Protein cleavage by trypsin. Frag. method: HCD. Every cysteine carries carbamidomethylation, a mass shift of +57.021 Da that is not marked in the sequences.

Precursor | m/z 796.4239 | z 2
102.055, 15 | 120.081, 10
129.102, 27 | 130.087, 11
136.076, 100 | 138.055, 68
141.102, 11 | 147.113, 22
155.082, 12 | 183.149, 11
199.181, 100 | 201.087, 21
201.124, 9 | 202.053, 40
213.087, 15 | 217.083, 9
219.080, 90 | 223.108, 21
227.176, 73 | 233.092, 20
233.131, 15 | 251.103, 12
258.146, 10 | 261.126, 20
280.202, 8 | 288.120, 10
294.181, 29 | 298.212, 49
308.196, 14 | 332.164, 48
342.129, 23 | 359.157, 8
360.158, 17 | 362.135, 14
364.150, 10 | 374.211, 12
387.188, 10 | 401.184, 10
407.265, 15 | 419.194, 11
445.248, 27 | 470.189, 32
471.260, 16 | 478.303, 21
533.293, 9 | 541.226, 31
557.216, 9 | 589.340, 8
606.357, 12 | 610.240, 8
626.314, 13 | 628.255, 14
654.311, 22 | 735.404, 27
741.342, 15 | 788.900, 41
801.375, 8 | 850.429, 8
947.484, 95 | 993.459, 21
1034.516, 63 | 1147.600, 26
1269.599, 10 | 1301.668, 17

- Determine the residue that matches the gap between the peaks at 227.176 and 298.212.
  Difference 71.036, in line with alanine (A) (residue mass 71.037).

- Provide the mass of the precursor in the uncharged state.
  Applying (m/z − 1.00728) × 2 yields 1590.833 Da.

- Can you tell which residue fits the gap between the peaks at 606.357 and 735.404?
  A residue mass of 129.043, that of glutamate (E), matches the observed gap of 129.047.

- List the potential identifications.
  IIAM[Oxidation]LSPDEQALFK
Probability: 0.99

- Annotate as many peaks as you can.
  E immonium: 102.055
F immonium: 120.081
y1-H2O: 129.102
y1-NH3: 130.087
y1: 147.113
a2: 199.181
b2: 227.176
b3-H2O: 280.202
y2: 294.181
b3: 298.212
int IAM[Oxidation]: 332.164
int PDE: 342.129
y3: 407.265
int AM[Oxidation]LS: 419.194
b4: 445.248
int PDEQ: 470.189
y4: 478.303
int PDEQA: 541.226
y5-NH3: 589.340
y5: 606.357
int PDEQAL: 654.311
y6: 735.404
y7: 850.429
y8: 947.484
y9: 1034.516
y10: 1147.600
y12-CH4SO: 1301.668

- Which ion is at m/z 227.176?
  The ion b2 gives the peak at m/z 227.176; it corresponds to the first 2 residues (II), charge 1+.

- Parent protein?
  Dynein axonemal heavy chain 2 (DNAH2, Q9P225), residues 685 to 698.

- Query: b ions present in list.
  b2, b3 and b4.